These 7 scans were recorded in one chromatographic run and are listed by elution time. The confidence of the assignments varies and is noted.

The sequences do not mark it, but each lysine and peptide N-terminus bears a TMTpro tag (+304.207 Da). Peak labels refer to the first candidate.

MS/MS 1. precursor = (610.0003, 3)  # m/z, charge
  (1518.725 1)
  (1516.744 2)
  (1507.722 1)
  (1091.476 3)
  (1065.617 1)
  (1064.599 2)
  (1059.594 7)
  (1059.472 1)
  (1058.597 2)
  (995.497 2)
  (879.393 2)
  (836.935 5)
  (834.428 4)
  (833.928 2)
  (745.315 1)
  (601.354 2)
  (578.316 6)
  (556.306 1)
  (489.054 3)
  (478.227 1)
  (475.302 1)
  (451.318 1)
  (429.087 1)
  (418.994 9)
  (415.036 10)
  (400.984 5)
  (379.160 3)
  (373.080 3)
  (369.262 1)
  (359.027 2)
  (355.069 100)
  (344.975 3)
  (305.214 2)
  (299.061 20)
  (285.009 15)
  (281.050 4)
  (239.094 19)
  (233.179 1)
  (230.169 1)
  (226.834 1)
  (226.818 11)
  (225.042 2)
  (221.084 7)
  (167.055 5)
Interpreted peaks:
879.393 → y8
1091.476 → y10
369.262 → b1 2+
475.302 → b3 2+
305.214 → cleaved tag
Plausible peptides:
  KPDNVMSASDR - about even
Measured neutral mass: 1826.979 Da

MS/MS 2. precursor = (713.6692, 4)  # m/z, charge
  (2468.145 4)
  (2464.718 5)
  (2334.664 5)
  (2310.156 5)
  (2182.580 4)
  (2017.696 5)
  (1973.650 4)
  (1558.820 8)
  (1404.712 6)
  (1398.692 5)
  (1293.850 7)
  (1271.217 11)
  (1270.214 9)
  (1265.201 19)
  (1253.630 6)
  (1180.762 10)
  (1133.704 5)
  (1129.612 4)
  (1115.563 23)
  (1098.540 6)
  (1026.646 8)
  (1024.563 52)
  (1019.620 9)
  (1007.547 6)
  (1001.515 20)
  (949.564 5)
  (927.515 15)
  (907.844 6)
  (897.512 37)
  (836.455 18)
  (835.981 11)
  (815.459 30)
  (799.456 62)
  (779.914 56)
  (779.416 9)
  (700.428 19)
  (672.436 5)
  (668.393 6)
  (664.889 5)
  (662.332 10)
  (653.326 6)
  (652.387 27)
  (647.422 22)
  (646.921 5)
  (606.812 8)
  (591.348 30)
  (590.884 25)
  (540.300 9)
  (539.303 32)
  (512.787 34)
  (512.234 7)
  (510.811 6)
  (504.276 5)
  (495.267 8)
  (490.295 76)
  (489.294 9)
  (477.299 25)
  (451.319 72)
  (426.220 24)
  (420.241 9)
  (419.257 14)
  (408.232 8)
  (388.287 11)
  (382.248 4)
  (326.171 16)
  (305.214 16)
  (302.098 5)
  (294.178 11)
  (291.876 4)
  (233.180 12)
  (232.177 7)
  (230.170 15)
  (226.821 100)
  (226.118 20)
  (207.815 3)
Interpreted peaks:
451.319 → y1
1180.762 → y5
590.884 → y5 2+
1293.850 → y6
647.422 → y6 2+
835.981 → y9 2+
1007.547 → y12 2+
504.276 → y12 4+
477.299 → b3 2+
591.348 → b5 2+
664.889 → b6 2+
1558.820 → b8
779.914 → b8 2+
836.455 → b9 2+
326.171 → internal DLP
305.214 → cleaved tag
Plausible peptides:
  TKDLDFDDLPAEKK - almost certain
Error: -0.3 ppm
Backbone bonds with an ion: 7 of 13
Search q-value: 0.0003
Protein: Lipoprotein (Bd1205, Q6MNN9)
Residues: 21-34
Measured neutral mass: 2850.648 Da

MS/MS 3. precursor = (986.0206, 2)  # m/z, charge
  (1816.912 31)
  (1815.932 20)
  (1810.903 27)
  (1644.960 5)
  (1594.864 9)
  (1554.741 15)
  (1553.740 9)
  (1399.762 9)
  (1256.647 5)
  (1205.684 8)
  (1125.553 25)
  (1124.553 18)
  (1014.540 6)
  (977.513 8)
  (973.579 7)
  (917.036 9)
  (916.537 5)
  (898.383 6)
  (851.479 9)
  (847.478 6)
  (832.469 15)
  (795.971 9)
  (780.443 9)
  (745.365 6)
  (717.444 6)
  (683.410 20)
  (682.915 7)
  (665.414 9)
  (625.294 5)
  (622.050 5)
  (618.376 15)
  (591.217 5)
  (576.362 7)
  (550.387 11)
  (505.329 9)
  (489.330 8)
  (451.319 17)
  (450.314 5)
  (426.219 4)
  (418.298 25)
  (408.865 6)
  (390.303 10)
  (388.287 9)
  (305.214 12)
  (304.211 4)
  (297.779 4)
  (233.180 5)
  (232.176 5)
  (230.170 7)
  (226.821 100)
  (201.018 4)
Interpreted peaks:
625.294 → y5
898.383 → y8
1124.553 → y10
1553.740 → y15
418.298 → b1
505.329 → b2
576.362 → b3
847.478 → b6
1399.762 → b12-H2O
390.303 → a1
977.513 → p-NH3 2+
305.214 → cleaved tag
1125.553 → y10 13C
1554.741 → y15 13C
Plausible peptides:
  LSAGVDLLSGEAEYSR - highly likely
Error: -0.7 ppm
Backbone bonds with an ion: 6 of 15
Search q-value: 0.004
Protein: Uncharacterized protein (Bd2043, Q6MLG8)
Residues: 61-76
Measured neutral mass: 1970.027 Da

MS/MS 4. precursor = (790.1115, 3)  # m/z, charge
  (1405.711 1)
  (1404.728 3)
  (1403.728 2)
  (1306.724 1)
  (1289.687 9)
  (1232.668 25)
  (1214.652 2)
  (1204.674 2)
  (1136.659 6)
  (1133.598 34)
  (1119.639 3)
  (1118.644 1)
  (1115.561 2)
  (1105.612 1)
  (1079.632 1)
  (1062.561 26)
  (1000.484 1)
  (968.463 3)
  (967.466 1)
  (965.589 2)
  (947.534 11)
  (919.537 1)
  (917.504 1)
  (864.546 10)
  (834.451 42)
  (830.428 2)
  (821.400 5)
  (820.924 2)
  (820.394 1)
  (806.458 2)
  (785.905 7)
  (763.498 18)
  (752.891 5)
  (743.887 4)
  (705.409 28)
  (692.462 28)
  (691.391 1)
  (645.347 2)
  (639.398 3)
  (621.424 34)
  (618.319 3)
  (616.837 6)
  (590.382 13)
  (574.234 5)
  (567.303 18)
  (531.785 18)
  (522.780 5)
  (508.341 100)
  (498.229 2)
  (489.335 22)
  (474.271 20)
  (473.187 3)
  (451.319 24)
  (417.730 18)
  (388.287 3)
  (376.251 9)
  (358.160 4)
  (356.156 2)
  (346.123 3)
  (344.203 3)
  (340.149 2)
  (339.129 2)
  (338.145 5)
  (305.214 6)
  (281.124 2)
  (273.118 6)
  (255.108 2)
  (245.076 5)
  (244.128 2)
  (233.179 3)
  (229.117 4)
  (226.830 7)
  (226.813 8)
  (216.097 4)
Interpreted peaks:
451.319 → y1
508.341 → y2
621.424 → y3
692.462 → y4
763.498 → y5
864.546 → y6
965.589 → y7
1079.632 → y8
1136.659 → y9
376.251 → b1
489.335 → b2
590.382 → b3
705.409 → b4
834.451 → b5
947.534 → b6
1062.561 → b7
1133.598 → b8
1232.668 → b9
1289.687 → b10
1403.728 → b11
1118.644 → y9-H2O
1119.639 → y9-NH3
1214.652 → b9-H2O
806.458 → a5
919.537 → a6
1204.674 → a9
216.097 → internal NT
229.117 → internal LD
244.128 → internal TAA
245.076 → internal DE
255.108 → internal GNT-H2O
273.118 → internal GNT
340.149 → internal DEL-H2O
346.123 → internal TDE
358.160 → internal DEL
473.187 → internal DELD
305.214 → cleaved tag
1404.728 → b11 13C
Plausible peptides:
  AITDELDAVGNTTAAIGK - almost certain
Error: -0.7 ppm
Backbone bonds with an ion: 17 of 17
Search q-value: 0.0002
Protein: Putative K(+)-stimulated pyrophosphate-energized sodium pump (ppa, Q6MMC1)
Residues: 447-464
Measured neutral mass: 2367.313 Da

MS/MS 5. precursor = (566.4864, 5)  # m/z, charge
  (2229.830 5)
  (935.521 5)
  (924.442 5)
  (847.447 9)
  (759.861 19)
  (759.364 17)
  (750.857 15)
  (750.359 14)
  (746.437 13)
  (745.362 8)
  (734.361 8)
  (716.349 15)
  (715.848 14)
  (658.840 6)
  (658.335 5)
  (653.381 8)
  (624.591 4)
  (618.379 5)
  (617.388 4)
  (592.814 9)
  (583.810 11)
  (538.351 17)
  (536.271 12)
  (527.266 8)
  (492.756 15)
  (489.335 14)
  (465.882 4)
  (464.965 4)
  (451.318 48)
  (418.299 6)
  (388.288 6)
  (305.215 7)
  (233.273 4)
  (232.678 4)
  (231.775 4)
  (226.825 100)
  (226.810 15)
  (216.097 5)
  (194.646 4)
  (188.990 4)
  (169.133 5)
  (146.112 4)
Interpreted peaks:
451.318 → y1
538.351 → y2
653.381 → y3
734.361 → b4
847.447 → b5
492.756 → b6 2+
536.271 → b7 2+
592.814 → b8 2+
658.335 → b9 2+
715.848 → b10 2+
759.364 → b11 2+
716.349 → b4-H2O
527.266 → b7-H2O 2+
583.810 → b8-H2O 2+
750.359 → b11-H2O 2+
750.857 → b11-NH3 2+
216.097 → internal SQ
305.215 → cleaved tag
658.840 → b9 2+ 13C
759.861 → b11 2+ 13C
Plausible peptides:
  GDQEIHSLMDSMQAISQDSK - almost certain
Error: -0.7 ppm
Backbone bonds with an ion: 11 of 19
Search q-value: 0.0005
Protein: Putative methyl accepting chemotaxis protein (Bd1340, Q6MNB9)
Residues: 293-312
Measured neutral mass: 2827.396 Da

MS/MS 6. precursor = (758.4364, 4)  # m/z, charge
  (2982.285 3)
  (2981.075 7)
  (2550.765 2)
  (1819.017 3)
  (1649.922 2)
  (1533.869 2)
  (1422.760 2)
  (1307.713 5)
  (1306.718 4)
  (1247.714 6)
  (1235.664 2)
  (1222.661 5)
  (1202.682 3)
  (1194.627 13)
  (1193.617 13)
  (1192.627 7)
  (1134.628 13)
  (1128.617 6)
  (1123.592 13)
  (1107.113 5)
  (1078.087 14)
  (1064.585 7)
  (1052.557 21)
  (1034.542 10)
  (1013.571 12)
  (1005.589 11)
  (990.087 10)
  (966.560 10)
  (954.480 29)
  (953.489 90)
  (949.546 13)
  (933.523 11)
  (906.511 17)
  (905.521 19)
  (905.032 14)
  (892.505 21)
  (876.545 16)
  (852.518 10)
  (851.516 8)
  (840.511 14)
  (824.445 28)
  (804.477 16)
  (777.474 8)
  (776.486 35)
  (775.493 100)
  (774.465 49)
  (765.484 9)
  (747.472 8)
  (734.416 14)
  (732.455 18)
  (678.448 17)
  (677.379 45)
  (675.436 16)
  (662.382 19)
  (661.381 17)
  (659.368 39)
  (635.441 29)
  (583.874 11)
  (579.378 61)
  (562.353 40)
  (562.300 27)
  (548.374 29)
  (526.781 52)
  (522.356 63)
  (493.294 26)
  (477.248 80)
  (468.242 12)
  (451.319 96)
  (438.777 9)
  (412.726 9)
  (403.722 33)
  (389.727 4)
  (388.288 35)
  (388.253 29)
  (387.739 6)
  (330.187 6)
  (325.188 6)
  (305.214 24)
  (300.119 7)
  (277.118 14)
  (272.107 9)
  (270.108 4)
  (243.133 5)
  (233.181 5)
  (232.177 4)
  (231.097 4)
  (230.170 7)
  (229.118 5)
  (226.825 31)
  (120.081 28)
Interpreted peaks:
451.319 → y1
579.378 → y2
678.448 → y3
775.493 → y4
388.253 → y4 2+
876.545 → y5
438.777 → y5 2+
1005.589 → y6
1134.628 → y7
1247.714 → y8
840.511 → y9 2+
905.032 → y10 2+
990.087 → y12 2+
493.294 → b2
677.379 → b4
824.445 → b5
953.489 → b6
1052.557 → b7
1123.592 → b8
1222.661 → b9
892.505 → b11 2+
1013.571 → b13 2+
1078.087 → b14 2+
1128.617 → b15 2+
659.368 → b4-H2O
1034.542 → b7-H2O
562.353 → a3
229.118 → internal EV
231.097 → internal ET
243.133 → internal IE
277.118 → internal FE
325.188 → internal PVQ
675.436 → internal EKI
732.455 → internal AVEK
804.477 → internal EKIE
120.081 → F immonium
305.214 → cleaved tag
Plausible peptides:
  TSPSFEVAVEKIEETPVQK - almost certain
Error: +1.9 ppm
Backbone bonds with an ion: 16 of 18
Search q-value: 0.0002
Protein: Lon protease 2 (lon2, Q6MGP8)
Residues: 109-127
Measured neutral mass: 3029.716 Da
Probably mixed in: GELGIMGTELNSELAK (3+, m/z 757.42): y2 522.356, y3 635.441, b4 661.381, b5 774.465, y5 851.516, b9 1192.627

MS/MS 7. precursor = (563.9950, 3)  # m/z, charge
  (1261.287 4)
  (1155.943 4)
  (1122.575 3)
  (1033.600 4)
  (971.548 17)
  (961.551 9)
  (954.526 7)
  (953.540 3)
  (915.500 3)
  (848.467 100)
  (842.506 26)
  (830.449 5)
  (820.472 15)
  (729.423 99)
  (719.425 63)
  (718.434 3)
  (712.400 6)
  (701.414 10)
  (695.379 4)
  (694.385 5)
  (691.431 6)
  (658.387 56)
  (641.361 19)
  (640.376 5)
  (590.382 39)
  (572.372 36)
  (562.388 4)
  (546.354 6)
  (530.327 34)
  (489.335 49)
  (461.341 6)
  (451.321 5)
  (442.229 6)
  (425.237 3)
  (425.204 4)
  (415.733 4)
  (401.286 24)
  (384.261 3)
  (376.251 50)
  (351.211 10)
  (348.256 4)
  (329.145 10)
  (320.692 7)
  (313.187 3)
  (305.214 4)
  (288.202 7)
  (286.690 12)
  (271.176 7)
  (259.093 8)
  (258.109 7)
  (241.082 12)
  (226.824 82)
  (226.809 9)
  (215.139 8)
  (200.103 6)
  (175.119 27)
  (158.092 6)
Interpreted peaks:
175.119 → y1
288.202 → y2
401.286 → y3
530.327 → y4
658.387 → y5
729.423 → y6
842.506 → y7
971.548 → y8
376.251 → b1
489.335 → b2
590.382 → b3
719.425 → b4
848.467 → b5
961.551 → b6
158.092 → y1-NH3
271.176 → y2-NH3
384.261 → y3-NH3
640.376 → y5-H2O
641.361 → y5-NH3
320.692 → y5-H2O 2+
712.400 → y6-NH3
953.540 → y8-H2O
954.526 → y8-NH3
572.372 → b3-H2O
701.414 → b4-H2O
830.449 → b5-H2O
348.256 → a1
461.341 → a2
562.388 → a3
691.431 → a4
820.472 → a5
200.103 → internal AQ
215.139 → internal LT
241.082 → internal EE-H2O
258.109 → internal QE
259.093 → internal EE
313.187 → internal IAQ
329.145 → internal AQE
442.229 → internal EIAQ
305.214 → cleaved tag
Plausible peptides:
  ALTEEIAQELLR - almost certain
Error: -0.1 ppm
Backbone bonds with an ion: 11 of 11
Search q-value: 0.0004
Protein: Transcriptional regulator (Bd1706, Q6MMD0)
Residues: 134-145
Measured neutral mass: 1688.963 Da

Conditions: Source organism: Bdellovibrio bacteriovorus HD100. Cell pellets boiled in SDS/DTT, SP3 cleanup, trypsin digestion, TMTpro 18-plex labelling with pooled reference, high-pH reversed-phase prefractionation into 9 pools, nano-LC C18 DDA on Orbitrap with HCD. Sample details: strain: HD100 and K-12 MG1655; material: cell pellet; genotype: wild type; medium: Ca/HEPES buffer. The proteins underwent trypsin digestion. Spectra were acquired on Orbitrap Fusion Lumos.